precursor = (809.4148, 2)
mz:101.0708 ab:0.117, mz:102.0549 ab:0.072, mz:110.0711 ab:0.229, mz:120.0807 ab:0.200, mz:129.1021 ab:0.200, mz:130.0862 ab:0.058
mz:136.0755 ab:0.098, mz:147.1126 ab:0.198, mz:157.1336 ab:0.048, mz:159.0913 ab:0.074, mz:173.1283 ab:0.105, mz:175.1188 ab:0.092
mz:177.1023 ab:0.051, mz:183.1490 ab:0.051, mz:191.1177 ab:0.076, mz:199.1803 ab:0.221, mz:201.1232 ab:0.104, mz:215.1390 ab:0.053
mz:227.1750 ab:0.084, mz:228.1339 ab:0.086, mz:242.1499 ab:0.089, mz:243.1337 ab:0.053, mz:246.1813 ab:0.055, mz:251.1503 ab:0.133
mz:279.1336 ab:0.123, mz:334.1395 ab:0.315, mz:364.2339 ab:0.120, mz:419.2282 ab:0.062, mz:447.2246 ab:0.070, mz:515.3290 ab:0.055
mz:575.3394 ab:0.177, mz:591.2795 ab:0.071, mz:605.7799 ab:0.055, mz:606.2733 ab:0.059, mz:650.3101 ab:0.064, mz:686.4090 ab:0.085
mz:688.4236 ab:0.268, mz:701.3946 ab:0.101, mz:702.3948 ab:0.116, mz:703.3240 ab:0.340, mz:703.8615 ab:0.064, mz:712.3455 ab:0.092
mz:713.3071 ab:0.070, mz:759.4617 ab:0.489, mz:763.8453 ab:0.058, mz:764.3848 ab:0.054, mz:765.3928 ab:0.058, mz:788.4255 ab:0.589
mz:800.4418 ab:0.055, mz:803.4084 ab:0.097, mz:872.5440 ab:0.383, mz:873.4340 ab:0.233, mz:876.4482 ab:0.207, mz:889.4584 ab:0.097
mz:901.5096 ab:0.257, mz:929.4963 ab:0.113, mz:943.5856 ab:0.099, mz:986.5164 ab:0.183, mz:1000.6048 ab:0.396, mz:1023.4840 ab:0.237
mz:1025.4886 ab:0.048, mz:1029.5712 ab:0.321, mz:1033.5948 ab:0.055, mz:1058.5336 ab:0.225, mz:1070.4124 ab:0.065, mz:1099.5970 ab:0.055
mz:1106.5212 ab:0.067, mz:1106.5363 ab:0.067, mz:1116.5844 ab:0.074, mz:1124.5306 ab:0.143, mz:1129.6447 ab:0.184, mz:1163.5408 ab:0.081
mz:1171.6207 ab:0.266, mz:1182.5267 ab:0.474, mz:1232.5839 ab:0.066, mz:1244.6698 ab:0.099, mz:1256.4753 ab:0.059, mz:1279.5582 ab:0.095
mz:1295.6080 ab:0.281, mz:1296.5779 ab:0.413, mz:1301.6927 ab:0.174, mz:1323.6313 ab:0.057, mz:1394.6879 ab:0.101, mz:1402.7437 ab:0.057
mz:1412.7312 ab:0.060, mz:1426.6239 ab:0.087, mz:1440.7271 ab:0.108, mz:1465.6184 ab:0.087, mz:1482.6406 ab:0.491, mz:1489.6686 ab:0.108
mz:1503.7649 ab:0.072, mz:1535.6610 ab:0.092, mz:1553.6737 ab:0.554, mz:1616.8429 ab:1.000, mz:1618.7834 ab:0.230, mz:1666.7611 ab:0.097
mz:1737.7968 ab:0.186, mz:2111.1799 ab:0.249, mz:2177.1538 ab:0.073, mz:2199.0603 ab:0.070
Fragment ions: 147.1126 -> y1+ | 686.4090 -> y6+ | 800.4418 -> y7+ | 929.4963 -> y8+ | 1058.5336 -> y9+ | 1171.6207 -> y10+ | 334.1395 -> b3+ | 447.2246 -> b4+ | 129.1021 -> y1-H2O+ | 130.0862 -> y1-NH3+ | 765.3928 -> y13-NH3++ | 191.1177 -> a2+ | 419.2282 -> a4+ | 102.0549 -> Imm-E | 120.0807 -> Imm-F
Peptide: AFDILEENPDLITK
Estimated probability: 85%
Mods: none; Intensity explained: 13%; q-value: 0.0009; Observed mass: 1616.815 Da

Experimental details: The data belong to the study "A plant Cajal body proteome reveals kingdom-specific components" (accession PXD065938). Sample origin: Nicotiana benthamiana. The peptides come from proteins digested with trypsin. Multiply charged fragments may be listed at their singly charged m/z, since the data were charge-deconvoluted.